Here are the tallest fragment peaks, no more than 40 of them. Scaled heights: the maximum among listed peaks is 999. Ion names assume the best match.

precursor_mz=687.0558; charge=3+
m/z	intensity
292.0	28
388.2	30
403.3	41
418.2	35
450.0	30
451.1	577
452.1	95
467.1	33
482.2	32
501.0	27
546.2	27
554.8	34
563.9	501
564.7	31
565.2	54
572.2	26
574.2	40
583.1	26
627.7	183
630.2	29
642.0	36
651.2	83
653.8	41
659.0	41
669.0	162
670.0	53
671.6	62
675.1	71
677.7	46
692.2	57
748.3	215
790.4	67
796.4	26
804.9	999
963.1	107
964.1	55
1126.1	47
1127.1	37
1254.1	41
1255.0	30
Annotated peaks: y1 +K(+304.21) (451.1); y3 +QL (692.2); y5^2+ +QL (467.1); b1 +(+304.21)-I (418.2); b6 (963.1); b6^2+ (482.2); b8^2+ +YQ (627.7); b10^2+ +LQ (748.3); b11^2+ +L (804.9); y2-H2O (546.2); y1 isotope (452.1); b6 isotope (964.1)
Peptide candidates:
* (+304.21)-ISDDDLYQLQLK(+304.21) | 99%
PTMs: a TMTpro tag on the N-terminus and a TMTpro tag on K12
Elemental formula: C80[13C]14H153N17[15N]4O29
Share of listed intensity explained: 58%
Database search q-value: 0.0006

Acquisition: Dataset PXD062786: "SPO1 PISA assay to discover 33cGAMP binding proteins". The sample comes from Bacillus phage SPO1. Sample details: material: phage-infected cell lysate; extract: soluble protein after heat treatment (PISA); multiplexed conditions: buffer control, 3′3′-cGAMP 200 µM, 3′3′-cGG 200 µM; heat gradient 48–58 °C. Cleaved with trypsin. Fragmentation: CID; instrument: Orbitrap Eclipse. Low-resolution MS/MS; allow 0.5 m/z on fragment masses.